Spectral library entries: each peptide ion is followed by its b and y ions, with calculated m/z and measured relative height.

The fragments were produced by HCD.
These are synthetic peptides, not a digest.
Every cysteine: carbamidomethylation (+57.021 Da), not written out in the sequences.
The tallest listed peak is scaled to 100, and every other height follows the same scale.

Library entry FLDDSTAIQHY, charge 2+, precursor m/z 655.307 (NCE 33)
[182.081] 10 [y(1)]
[261.160] 38 [b(2)]
[319.140] 97 [y(2)]
[376.187] 15 [b(3)]
[447.199] 31 [y(3)]
[491.214] 7 [b(4)]
[560.283] 20 [y(4)]
[578.246] 2 [b(5)]
[631.320] 22 [y(5)]
[732.367] 20 [y(6)]
[819.400] 29 [y(7)]
[934.427] 27 [y(8)]
[1049.453] 100 [y(9)]
[1162.537] 17 [y(10)]

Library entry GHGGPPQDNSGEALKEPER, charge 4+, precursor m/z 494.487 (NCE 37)
[175.119] 20 [y(1)]
[195.088] 10 [b(2)]
[203.595] 28 [b(5)(2+)]
[252.122] 22 [b(6)(2+)]
[309.131] 52 [b(4)]
[316.151] 1 [b(7)(2+)]
[329.680] 4 [y(5)(2+)]
[373.664] 1 [b(8)(2+)]
[386.222] 3 [y(6)(2+)]
[401.214] 57 [y(3)]
[406.183] 100 [b(5)]
[421.740] 6 [y(7)(2+)]
[486.261] 2 [y(8)(2+)]
[503.236] 15 [b(6)]
[514.772] 12 [y(9)(2+)]
[530.257] 34 [y(4)]
[558.288] 18 [y(10)(2+)]
[615.310] 12 [y(11)(2+)]
[631.295] 2 [b(7)]
[658.352] 40 [y(5)]
[672.823] 17 [y(12)(2+)]
[736.852] 1 [y(13)(2+)]
[771.436] 22 [y(6)]
[785.379] 1 [y(14)(2+)]
[842.473] 25 [y(7)]
[971.516] 6 [y(8)]
[1028.537] 9 [y(9)]
[1115.569] 5 [y(10)]
[1229.612] 1 [y(11)]

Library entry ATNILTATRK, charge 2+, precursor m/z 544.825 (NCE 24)
[147.113] 6 [y(1)]
[173.092] 9 [b(2)]
[287.135] 32 [b(3)]
[303.214] 3 [y(2)]
[400.219] 38 [b(4)]
[401.761] 2 [y(7)(2+)]
[404.262] 6 [y(3)]
[458.782] 39 [y(8)(2+)]
[471.772] 2 [b(9)(2+)]
[475.299] 19 [y(4)]
[509.306] 17 [y(9)(2+)]
[513.303] 12 [b(5)]
[576.346] 67 [y(5)]
[614.351] 3 [b(6)]
[689.430] 100 [y(6)]
[802.515] 16 [y(7)]
[916.557] 15 [y(8)]
[942.537] 5 [b(9)]

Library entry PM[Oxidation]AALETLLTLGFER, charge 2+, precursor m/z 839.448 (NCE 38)
[175.119] 70 [y(1)]
[245.095] 100 [b(2)]
[316.133] 84 [b(3)]
[387.170] 58 [b(4)]
[500.254] 11 [b(5)]
[508.251] 22 [y(4)]
[621.336] 10 [y(5)]
[722.383] 28 [y(6)]
[835.467] 33 [y(7)]
[948.551] 20 [y(8)]
[1049.599] 51 [y(9)]
[1178.642] 53 [y(10)]
[1291.726] 52 [y(11)]
[1362.763] 42 [y(12)]
[1433.800] 60 [y(13)]

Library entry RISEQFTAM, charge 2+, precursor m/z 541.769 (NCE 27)
[150.058] 84 [y(1)]
[221.095] 55 [y(2)]
[322.143] 10 [y(3)]
[431.725] 34 [b(7)(2+)]
[469.212] 20 [y(4)]
[486.267] 11 [b(4)]
[614.326] 45 [b(5)]
[761.394] 53 [b(6)]
[862.442] 100 [b(7)]
[933.479] 65 [b(8)]